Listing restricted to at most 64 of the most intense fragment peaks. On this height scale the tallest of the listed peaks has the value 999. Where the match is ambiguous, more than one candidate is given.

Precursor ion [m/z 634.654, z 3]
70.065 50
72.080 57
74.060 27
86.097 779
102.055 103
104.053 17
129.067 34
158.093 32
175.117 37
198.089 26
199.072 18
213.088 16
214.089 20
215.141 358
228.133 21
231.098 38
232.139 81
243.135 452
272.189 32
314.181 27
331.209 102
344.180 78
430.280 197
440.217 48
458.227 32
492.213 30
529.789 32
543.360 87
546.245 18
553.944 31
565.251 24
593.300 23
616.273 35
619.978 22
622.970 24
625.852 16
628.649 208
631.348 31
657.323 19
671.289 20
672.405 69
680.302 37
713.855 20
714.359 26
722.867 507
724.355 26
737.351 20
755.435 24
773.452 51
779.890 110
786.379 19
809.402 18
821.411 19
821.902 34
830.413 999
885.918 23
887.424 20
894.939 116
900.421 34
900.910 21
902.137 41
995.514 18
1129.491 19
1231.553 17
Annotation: 70.065 P immonium, 72.080 V immonium, 74.060 T immonium, 86.097 L/I immonium, 102.055 E immonium, 158.093 y1-NH3+, 175.117 y1+, 213.088 int(ET-H2O), 215.141 a2+, 231.098 int(ET), 232.139 y2+, 243.135 b2+, 272.189 y5++, 314.181 y3-NH3+, 331.209 y3+, 344.180 b3+, 430.280 y4+, 440.217 b4-H2O+, 458.227 b4+, 492.213 b8-NH3++, 543.360 y5+, 553.944 y14+++, 565.251 b9++, 628.649 precursor-H2O+++, 671.289 b11-H2O++, 672.405 y6+, 680.302 b11++, 713.855 y12-H2O++, 714.359 y12-NH3++, 722.867 y12++, 755.435 y7-H2O+, 773.452 y7+, 779.890 y13++, 786.379 b13++, 821.411 y14-H2O++, 821.902 y14-NH3++, 830.413 y14++, 885.918 y15-H2O++, 894.939 y15++, 1129.491 b9+
Plausible peptides:
- IETNPC[+57.0215]REETEIVVGR (high)
Mods: carbamidomethylation on C6
Formula: C78H132N24O29S
Matched intensity: 90%
Cleavages seen: 11 of 15
Order not shown by the fragments: P5-E9

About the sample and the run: Proteins were cut into peptides with trypsin. Peptides were fragmented with CID.